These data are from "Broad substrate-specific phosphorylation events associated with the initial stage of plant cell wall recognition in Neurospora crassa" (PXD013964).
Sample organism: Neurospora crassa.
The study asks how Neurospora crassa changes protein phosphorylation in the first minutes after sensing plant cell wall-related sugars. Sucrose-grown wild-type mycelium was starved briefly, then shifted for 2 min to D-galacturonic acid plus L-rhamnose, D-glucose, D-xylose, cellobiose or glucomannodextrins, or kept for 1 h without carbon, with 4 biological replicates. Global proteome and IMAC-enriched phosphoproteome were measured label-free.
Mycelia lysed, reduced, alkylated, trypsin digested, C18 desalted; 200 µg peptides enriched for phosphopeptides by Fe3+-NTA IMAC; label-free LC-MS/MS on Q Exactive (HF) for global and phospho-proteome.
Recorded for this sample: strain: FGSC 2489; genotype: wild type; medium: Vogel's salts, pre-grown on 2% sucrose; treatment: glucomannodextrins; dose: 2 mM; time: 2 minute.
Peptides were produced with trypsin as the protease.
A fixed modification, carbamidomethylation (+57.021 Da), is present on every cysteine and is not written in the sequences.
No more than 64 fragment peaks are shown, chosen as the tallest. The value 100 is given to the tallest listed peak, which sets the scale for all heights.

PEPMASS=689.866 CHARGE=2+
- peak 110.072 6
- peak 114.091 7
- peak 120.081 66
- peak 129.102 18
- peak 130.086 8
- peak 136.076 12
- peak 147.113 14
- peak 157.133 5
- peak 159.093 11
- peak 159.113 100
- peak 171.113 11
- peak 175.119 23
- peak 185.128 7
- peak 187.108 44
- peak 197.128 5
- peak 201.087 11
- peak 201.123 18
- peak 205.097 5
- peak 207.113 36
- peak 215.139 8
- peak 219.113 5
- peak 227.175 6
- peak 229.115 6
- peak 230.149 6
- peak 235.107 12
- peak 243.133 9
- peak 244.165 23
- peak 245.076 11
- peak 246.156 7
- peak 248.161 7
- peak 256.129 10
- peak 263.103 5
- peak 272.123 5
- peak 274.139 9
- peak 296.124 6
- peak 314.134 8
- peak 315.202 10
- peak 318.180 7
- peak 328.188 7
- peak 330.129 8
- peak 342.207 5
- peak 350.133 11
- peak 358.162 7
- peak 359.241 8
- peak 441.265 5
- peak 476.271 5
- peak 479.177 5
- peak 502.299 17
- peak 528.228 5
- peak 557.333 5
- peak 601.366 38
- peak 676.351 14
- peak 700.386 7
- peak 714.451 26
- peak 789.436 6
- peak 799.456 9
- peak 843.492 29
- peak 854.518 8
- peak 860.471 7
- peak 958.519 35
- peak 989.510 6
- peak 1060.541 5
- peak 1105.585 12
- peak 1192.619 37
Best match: SVSFDEIVE[Methyl]IAR [probable]
PTMs: methylation on E9
Molecular formula: C61H99N15O21
Theoretical neutral mass: 1377.7140 Da
Backbone bonds with an ion: 10 of 11
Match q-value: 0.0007
Precursor neutral mass: 1377.717 Da
Residues the ladder does not order: S1-V2
Peak assignments: 120.081 (Imm-F); 157.133 (int. IA-CO); 159.113 (a2); 175.119 (y1); 185.128 (int. IA); 187.108 (b2); 207.113 (int. SF-CO); 215.139 (int. EI-CO); 235.107 (int. SF); 243.133 (int. EI); 245.076 (int. DE); 246.156 (y2); 256.129 (b3-H2O); 263.103 (int. FD); 274.139 (b3); 328.188 (int. E[Methyl]IA); 350.133 (int. SFD); 358.162 (int. DEI); 359.241 (y3); 479.177 (int. SFDE); 502.299 (y4); 601.366 (y5); 714.451 (y6); 843.492 (y7); 958.519 (y8); 1105.585 (y9); 1192.619 (y10)